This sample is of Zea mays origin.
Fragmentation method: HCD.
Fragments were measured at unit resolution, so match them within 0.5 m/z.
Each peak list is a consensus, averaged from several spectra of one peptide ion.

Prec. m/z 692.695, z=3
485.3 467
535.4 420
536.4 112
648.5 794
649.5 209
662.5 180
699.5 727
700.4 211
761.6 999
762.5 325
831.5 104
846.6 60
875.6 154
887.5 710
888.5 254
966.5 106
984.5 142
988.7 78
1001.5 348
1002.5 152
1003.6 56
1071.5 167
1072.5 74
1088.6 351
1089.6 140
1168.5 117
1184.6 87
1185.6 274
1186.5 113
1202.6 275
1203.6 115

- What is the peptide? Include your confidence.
  GVAHAVLLLNSNGMDVFYR
ID confidence: 99%

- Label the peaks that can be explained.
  {"485.3": "y3", "535.4": "b6", "536.4": "b6 M+1", "648.5": "b7", "649.5": "b7 M+1", "699.5": "y5", "700.4": "y5 M+1", "761.6": "b8", "762.5": "b8 M+1", "846.6": "a9", "887.5": "y7", "888.5": "y7 M+1", "984.5": "y8-NH3", "988.7": "b10", "1001.5": "y8", "1002.5": "y8 M+1", "1071.5": "y9-NH3", "1072.5": "y9-NH3 M+1", "1088.6": "y9", "1089.6": "y9 M+1", "1184.6": "y10-H2O", "1185.6": "y10-NH3", "1186.5": "y10-NH3 M+1", "1202.6": "y10", "1203.6": "y10 M+1"}

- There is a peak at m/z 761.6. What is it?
  The identity of the m/z 761.6 peak is b8: the first 8 residues (GVAHAVLL), charge 1+.

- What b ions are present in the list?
  b6, b7, b8 and b10.